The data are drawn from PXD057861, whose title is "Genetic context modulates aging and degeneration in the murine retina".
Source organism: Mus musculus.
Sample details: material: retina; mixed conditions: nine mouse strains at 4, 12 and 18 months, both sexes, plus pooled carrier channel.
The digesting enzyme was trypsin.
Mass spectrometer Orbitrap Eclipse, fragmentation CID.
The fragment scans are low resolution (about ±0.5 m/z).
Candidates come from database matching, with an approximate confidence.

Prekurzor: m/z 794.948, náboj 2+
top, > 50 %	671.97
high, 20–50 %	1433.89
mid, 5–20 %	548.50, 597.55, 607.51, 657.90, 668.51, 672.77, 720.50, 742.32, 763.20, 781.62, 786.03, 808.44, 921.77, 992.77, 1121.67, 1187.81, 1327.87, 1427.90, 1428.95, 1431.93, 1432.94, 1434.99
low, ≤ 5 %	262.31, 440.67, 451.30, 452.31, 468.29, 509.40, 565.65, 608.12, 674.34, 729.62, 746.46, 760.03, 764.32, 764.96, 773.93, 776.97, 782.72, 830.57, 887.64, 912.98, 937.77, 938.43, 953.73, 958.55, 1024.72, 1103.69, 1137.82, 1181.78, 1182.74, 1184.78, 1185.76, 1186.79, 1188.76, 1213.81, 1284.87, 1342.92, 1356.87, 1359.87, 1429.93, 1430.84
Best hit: [+304.2071]-YEALK[+304.2071]EPM (99%)
Mods: a TMTpro tag on the N-terminus and a TMTpro tag on K5
Formula: C60[13C]14H119N11[15N]4O20S
Theoretical neutral mass: 1587.8828 Da
Intensity explained: 46%
Backbone bonds with an ion: 6 of 7
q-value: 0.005
Organism: Mus musculus
Peptide ends: one end was not made by the enzyme
Fragment annotation:
671.97,b6^2+
607.51,b5^2+
786.03,precursor-H2O^2+
781.62,b4
992.77,y6
1121.67,y7
808.44,y4
668.51,b3
597.55,b2
921.77,y5
468.29,b1
1213.81,b5
1342.92,b6
782.72,b4 isotope